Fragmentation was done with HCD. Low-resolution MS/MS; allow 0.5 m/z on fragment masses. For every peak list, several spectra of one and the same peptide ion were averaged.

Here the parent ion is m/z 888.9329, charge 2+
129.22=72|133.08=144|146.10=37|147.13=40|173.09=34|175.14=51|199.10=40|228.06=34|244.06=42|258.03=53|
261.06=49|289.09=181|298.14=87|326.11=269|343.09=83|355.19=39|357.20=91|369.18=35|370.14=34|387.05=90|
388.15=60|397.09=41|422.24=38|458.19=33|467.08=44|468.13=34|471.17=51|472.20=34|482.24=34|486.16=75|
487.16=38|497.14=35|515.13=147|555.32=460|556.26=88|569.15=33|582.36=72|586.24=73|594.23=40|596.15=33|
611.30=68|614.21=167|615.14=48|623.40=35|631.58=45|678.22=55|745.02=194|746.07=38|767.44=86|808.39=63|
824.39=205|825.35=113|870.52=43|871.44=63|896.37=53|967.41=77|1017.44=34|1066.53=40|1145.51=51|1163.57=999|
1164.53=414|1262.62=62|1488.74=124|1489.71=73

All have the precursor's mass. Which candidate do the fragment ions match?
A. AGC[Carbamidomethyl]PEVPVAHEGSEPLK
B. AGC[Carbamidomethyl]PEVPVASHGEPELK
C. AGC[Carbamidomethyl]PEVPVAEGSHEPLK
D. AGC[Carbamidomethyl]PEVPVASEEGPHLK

C, namely AGC[Carbamidomethyl]PEVPVAEGSHEPLK.

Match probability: 0.99
Interpreted peaks:
y1	147.13
a3	261.06
b3	289.09
y3	357.20
y4	486.16
b5-H2O	497.14
b5	515.13
y11++	582.36
a6	586.24
b6-H2O	596.15
b6	614.21
b6 13C	615.14
y5	623.40
y14++	745.02
y7	767.44
y8	896.37
y9	967.41
y10	1066.53
y11-H2O	1145.51
y11	1163.57
y11 13C	1164.53
y12	1262.62
y14	1488.74